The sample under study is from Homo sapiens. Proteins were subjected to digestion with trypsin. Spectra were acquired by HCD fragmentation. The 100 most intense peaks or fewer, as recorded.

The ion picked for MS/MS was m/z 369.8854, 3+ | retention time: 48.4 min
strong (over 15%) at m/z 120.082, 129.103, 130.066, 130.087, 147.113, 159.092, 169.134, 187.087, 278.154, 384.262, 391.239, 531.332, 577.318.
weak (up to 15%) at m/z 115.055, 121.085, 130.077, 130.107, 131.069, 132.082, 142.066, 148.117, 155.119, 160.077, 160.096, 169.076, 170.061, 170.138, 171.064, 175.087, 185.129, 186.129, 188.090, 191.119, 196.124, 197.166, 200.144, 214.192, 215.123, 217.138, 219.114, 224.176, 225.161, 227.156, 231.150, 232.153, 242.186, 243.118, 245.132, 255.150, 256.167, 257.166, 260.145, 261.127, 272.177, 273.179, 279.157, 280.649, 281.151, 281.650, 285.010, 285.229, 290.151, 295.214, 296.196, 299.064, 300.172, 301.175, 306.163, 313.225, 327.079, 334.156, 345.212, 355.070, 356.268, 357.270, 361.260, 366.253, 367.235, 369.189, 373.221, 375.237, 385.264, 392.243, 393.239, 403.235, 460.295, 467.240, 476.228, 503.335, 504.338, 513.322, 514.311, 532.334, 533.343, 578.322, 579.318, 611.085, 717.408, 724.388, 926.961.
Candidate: KLAAFWLMK (near certain)
Modifications: none
Formula: C55H86N12O10S
Mass error: +3.0 ppm
Backbone bonds with an ion: 7 of 8
Order not fixed by the main ion series: K1-L2
Marked peaks: Imm-F 120.082; Imm-F iso1 121.085; y1-H2O 129.103; y1-NH3 130.087; y1 147.113; y1 iso1 148.117; Imm-W 159.092; Imm-W iso1 160.096; internal LA 185.129; internal AF-CO 191.119; y3²⁺ 196.124; a2 214.192; internal LM-CO 217.138; internal AF 219.114; b2-H2O 224.176; b2-NH3 225.161; b2 242.186; internal LM 245.132; internal LAA 256.167; b5-H2O²⁺ 257.166; y2-H2O 260.145; y2-NH3 261.127; internal WL-CO 272.177; internal WL-CO iso1 273.179; y2 278.154; y2 iso1 279.157; y4-NH3²⁺ 280.649; y4-NH3²⁺ iso1 281.151; y4-NH3²⁺ iso2 281.650; a3 285.229; internal AAF 290.151; b3-H2O 295.214; b3-NH3 296.196; internal WL 300.172; internal WL iso1 301.175; internal FW-CO 306.163; b3 313.225; internal FW 334.156; a4 356.268; a4 iso1 357.270; b4-H2O 366.253; b4-NH3 367.235; b4 384.262; b4 iso1 385.264; y3 391.239; y3 iso1 392.243; internal LAAF 403.235; internal AAFW 476.228; a5 503.335; a5 iso1 504.338; b5-H2O 513.322; b5 531.332; b5 iso1 532.334; y4 577.318; y4 iso1 578.322; b6 717.408; y5 724.388